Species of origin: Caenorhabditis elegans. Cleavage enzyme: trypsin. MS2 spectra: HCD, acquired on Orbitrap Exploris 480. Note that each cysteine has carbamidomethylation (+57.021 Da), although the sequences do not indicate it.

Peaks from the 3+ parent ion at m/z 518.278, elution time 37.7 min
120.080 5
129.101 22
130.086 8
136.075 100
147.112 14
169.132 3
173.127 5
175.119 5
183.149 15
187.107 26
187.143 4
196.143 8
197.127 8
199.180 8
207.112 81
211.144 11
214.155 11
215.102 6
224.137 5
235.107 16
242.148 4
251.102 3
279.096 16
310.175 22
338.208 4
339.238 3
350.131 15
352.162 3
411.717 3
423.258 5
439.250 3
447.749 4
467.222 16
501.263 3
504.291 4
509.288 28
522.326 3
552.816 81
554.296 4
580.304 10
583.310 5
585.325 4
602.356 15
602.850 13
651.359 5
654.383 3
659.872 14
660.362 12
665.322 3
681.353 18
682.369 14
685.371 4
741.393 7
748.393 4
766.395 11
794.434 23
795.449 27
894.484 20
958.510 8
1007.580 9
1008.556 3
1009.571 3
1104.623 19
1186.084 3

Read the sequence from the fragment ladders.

The precursor is at m/z 518.278, its charge is 3+, and its neutral mass is 1551.812 Da.

y series, read from the C-terminus, starting from water plus a proton (19.018):
y1 147.112: +128.094 = K
y2 310.175: +163.063 = Y
y3 423.258: +113.083 = L/I
y4 522.326: +99.068 = V
y5 651.359: +129.033 = E
y6 766.395: +115.036 = D
y7 894.484: +128.089 = K
y8 1007.580: +113.096 = L/I
y9 1104.623: +97.043 = P
Mass difference, last y ion to MH+: 448.20 = an open gap

Starting from a proton (1.007), the b series reads from the N-terminus:
b2 235.107: +234.100 = maybe A + Y, or F + S, or H + P; order not shown
b3 350.131: +115.024 = D

Given the precursor mass, the b ion at 350.131 and the y ion at 1104.623 break bonds that are 99.07 apart: V

Result: <gap 234.100>DVPLKDEVLYK, incomplete where a mass is shown. I and L are not distinguished.

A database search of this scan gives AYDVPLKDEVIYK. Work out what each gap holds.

The gap of 234.100 is AY, calculated 234.100.
Calculated mass 1551.818 Da; observed 1551.812 Da.

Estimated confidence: 99%
Fragment ions:
mz,ion
129.101,y1-H2O
130.086,y1-NH3
136.075,imm(Y)
147.112,y1
169.132,internal VP-CO
183.149,internal PL-CO
187.107,internal DV-CO
197.127,internal VP
207.112,a2
211.144,internal PL
215.102,internal DV
235.107,b2
251.102,internal YD-CO
279.096,internal YD
310.175,y2
339.238,internal PLK
350.131,b3
423.258,y3
447.749,y7 2+
504.291,y8 2+
522.326,y4
552.816,y9 2+
583.310,internal PLKDE
602.356,y10 2+
651.359,y5
659.872,y11 2+
682.369,internal PLKDEV
741.393,y12 2+
748.393,y6-H2O
766.395,y6
894.484,y7
1007.580,y8
1104.623,y9